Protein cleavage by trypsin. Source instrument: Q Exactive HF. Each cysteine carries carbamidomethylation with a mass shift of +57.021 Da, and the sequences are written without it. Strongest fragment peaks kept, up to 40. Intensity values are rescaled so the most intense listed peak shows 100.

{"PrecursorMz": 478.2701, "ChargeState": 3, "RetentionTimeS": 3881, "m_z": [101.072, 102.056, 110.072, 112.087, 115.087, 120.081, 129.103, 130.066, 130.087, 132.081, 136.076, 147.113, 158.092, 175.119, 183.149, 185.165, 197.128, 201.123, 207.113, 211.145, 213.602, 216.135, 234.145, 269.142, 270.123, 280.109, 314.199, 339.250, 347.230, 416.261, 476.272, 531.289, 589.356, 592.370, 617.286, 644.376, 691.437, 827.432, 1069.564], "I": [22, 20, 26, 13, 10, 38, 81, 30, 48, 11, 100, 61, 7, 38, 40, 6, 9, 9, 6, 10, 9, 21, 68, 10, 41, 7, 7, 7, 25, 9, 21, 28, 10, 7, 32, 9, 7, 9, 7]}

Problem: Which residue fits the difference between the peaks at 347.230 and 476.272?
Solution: The peaks are 129.042 apart, matching glutamate (E) with residue mass 129.043.

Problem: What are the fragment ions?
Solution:
a1: 101.072
imm E: 102.056
imm R-NH3: 112.087
y1-H2O: 129.103
y1-NH3: 130.087
imm Y: 136.076
y1: 147.113
int. PL-CO: 183.149
int. LS: 201.123
int. PL: 211.145
y2-H2O: 216.135
y2: 234.145
y3: 347.230
y4: 476.272
y5: 589.356
b4-NH3: 617.286

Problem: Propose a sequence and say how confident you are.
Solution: QWYRPLIELSK
Confidence: 99%

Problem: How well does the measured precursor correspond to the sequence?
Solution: Against the calculated m/z of 478.2698, the error is +0.7 ppm.